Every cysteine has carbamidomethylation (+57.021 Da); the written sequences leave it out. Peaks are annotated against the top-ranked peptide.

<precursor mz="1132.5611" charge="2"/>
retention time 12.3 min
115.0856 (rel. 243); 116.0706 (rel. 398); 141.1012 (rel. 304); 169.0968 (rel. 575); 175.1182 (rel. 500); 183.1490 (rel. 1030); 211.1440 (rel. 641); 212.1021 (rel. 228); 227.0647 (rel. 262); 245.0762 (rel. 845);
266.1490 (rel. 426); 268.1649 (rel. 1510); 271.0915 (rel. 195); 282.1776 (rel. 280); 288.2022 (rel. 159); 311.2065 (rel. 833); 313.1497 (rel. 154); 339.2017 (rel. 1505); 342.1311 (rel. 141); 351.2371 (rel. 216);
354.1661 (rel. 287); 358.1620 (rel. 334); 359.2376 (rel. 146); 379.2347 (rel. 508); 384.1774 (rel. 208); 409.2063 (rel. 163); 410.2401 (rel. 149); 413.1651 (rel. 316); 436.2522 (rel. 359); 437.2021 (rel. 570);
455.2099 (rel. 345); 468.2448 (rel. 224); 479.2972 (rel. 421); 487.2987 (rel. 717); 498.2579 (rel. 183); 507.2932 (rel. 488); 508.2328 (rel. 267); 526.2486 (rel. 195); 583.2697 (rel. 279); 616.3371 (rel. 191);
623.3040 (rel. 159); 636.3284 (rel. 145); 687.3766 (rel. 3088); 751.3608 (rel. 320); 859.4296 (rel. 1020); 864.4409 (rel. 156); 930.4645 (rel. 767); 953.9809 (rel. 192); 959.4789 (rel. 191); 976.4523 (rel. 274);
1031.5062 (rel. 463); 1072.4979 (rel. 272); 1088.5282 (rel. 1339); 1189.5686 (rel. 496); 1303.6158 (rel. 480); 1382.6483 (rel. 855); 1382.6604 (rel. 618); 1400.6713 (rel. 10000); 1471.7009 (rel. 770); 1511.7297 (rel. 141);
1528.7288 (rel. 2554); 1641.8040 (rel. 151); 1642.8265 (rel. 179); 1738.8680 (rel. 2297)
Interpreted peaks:
y1 175.1182
y2 288.2022
y3 359.2376
y4 487.2987
y5 616.3371
y6 687.3766
y8 859.4296
y9 930.4645
y10 1031.5062
y11 1088.5282
y12 1189.5686
y13 1303.6158
y14 1400.6713
y15 1471.7009
y16 1528.7288
y17 1641.8040
y18 1738.8680
y20(2+) 953.9809
b2 245.0762
b3 358.1620
b4 455.2099
b5 526.2486
b6 623.3040
b9 864.4409
y14-H2O 1382.6604
b2-H2O 227.0647
b4-H2O 437.2021
b5-H2O 508.2328
PA-CO internal 141.1012
PA internal 169.0968
LP-CO internal 183.1490
LP internal 211.1440
PN internal 212.1021
PAP internal 266.1490
PLG internal 268.1649
LPA internal 282.1776
PNT internal 313.1497
APLG internal 339.2017
LPAP internal 379.2347
PAPLG internal 436.2522
PAPLGA internal 507.2932
Sequence: EDLPAPLGAPNTGTAGDAEQALR
ID confidence: 99%
Mass error: -0.2 ppm
Cleavages seen: 20 of 22
Observed mass: 2263.108 Da
Residues the ladder does not order: E1-D2, G16-D17

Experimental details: The protease used was trypsin. Note that the instrument was Orbitrap Fusion Lumos.